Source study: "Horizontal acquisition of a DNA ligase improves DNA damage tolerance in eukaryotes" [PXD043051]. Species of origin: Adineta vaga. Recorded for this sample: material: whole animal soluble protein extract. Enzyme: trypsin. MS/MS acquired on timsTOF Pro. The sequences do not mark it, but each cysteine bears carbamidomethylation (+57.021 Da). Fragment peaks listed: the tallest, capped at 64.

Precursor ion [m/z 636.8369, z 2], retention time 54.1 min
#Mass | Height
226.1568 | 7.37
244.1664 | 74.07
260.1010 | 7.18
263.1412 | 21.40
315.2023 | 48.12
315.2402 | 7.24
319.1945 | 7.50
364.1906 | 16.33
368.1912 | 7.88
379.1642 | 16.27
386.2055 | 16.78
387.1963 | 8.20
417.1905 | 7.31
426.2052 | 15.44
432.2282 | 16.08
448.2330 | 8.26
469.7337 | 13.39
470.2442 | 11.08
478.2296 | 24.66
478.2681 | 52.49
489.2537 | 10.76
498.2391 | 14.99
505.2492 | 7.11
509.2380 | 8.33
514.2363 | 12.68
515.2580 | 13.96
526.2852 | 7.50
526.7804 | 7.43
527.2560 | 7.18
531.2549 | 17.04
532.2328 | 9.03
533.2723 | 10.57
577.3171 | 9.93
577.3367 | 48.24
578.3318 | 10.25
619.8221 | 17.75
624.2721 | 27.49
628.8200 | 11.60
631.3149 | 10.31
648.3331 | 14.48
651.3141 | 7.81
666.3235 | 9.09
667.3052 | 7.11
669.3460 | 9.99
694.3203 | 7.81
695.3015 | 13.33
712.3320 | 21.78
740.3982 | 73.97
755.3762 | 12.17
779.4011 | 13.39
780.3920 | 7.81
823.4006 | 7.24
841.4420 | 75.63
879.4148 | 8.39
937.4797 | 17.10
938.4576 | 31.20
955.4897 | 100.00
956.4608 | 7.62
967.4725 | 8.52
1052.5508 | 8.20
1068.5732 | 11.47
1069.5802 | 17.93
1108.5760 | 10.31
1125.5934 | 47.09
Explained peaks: {"y2 +PK": 244.17, "y3 +A": 315.20, "y4 +Y": 478.27, "y5 +V": 577.34, "y6 +Y": 740.40, "y7 +T": 841.44, "y8 +N": 955.49, "y9 +L": 1068.57, "y10 +G": 1125.59, "b4": 432.23, "b5 +T": 533.27, "y2-H2O": 226.16, "y8-H2O": 937.48, "y8-NH3": 938.46, "y8-NH3²⁺": 469.73, "y9-NH3²⁺": 526.29, "y10-NH3": 1108.58, "b5-H2O": 515.26, "internal-YV": 263.14, "internal-NTY": 379.16, "internal-GLNT": 386.21, "internal-YVY": 426.21, "internal-NTYV": 478.23}
Shortlist: {"FGLNTYVYAPK": 0.99}
Modifications: none
Calculated mass: 1271.6550 Da
Backbone bonds with an ion: 9 of 10
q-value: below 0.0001
Neutral mass: 1271.659 Da
Order taken from the database: P10-K11